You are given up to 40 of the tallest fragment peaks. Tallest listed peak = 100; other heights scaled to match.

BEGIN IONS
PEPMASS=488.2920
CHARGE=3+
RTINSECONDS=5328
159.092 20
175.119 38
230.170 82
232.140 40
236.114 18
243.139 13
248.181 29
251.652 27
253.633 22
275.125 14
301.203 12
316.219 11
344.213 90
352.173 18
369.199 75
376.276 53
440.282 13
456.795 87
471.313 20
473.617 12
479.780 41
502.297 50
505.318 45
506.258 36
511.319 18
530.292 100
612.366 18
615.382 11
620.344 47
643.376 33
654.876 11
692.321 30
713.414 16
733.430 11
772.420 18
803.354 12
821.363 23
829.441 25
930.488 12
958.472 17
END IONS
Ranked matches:
  (+229.16)-RAATTLDEK(+229.16), 99%
Elemental formula: C57[13C]8H113N15[15N]2O20
Precursor error: -1.0 ppm
Share of listed intensity explained: 35%
Bonds covered: 4 of 8
Protein: Probable ATP-dependent RNA helicase DDX27 (DDX27, Q96GQ7)
Location: 81-89
Order not fixed by the main ion series: R1-T5
Ions assigned:
whole tag	230.17
y(1)	376.28
b(2)-NH3	440.28
b(7)(2+)	479.78
y(2)	505.32
b(3)-NH3	511.32
y(8)-H2O(2+)	530.29
b(4)-NH3	612.37
y(3)	620.34
b(5)-NH3	713.41
y(4)	733.43
Likely also present: (+229.16)-NWLEGEHHGR/3 at m/z 488.58, with y(1) 175.12, y(2) 232.14, y(3) 369.20, y(4) 506.26, b(3) 643.38, y(6) 692.32, b(4) 772.42, y(7) 821.36, b(5) 829.44

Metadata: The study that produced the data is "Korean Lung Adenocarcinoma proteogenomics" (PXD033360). Species of origin: Homo sapiens. Recorded for this sample: material: lung tissue; clinical group: never-smoker lung adenocarcinoma without EGFR or ALK alteration; extract: tryptic peptides, high-pH reversed-phase fraction, global proteome; fraction: 12. Digestion was done with trypsin. Note that the data were acquired on Q Exactive with HCD fragmentation.